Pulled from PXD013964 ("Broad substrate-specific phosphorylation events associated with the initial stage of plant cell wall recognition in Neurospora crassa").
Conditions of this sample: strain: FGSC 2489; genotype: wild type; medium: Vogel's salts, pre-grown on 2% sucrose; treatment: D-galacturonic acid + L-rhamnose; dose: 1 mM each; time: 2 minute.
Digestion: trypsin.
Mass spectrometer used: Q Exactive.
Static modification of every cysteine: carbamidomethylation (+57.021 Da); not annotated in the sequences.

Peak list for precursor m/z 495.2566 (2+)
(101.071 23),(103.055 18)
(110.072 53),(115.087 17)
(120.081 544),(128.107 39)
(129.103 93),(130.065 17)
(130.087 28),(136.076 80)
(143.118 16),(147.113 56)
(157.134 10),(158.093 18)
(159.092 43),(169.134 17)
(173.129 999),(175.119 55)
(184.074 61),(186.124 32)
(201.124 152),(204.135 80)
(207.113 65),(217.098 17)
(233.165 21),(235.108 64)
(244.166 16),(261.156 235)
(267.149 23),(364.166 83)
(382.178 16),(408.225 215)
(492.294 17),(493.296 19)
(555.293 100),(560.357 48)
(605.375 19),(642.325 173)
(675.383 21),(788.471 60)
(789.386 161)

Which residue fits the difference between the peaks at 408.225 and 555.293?
With a residue mass of 147.068, phenylalanine (F) matches the gap of 147.068.

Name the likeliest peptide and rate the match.
SLFSFFGGK
How sure: 99%

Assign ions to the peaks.
147.113 y1, 204.135 y2, 261.156 y3, 408.225 y4, 555.293 y5, 642.325 y6, 201.124 b2, 129.103 y1-18, 130.087 y1-17, 186.124 y2-18, 173.129 a2, 207.113 internal FS-28, 217.098 internal FS-18, 235.108 internal FS, 364.166 internal FSF-18, 382.178 internal FSF, 120.081 immonium F

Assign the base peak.
It is a2 at m/z 173.129: the first 2 residues (SL), charge 1+, minus CO.

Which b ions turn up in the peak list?
b2.